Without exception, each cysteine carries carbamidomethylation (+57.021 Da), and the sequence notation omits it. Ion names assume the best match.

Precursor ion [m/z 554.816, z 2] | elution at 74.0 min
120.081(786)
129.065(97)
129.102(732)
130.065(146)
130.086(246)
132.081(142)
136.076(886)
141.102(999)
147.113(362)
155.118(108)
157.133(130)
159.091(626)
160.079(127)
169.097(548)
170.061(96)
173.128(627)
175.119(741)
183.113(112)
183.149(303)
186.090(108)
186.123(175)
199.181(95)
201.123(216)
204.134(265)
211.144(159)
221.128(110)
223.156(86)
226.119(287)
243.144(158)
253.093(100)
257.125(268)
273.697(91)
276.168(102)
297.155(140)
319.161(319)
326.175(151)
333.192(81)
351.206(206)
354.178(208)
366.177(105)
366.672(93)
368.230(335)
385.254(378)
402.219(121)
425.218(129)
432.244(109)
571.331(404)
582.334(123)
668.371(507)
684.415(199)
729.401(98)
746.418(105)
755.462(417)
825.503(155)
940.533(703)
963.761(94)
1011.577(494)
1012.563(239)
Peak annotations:
129.065 → internal AG
141.102 → a2+
159.091 → W immonium
169.097 → b2+
175.119 → y1+
183.149 → internal PI-CO
211.144 → internal PI
226.119 → b3+
257.125 → internal AGQ
354.178 → b4+
368.230 → y3-NH3+
385.254 → y3+
425.218 → b5+
571.331 → y4+
684.415 → y5+
755.462 → y6+
940.533 → y8+
1011.577 → y9+
Best candidate: PAGQAIWPIR - very high
Formula: C52H81N15O12
Bond coverage: 8 of 9
Taxon: Proteus mirabilis
Neutral mass: 1107.617 Da
Order taken from the database: P8-I9

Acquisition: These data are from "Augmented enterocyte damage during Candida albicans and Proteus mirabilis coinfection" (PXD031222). Species in the dataset: Candida albicans and Proteus mirabilis HI4320. Proteins were cut into peptides with trypsin. The spectra were recorded on Q Exactive HF.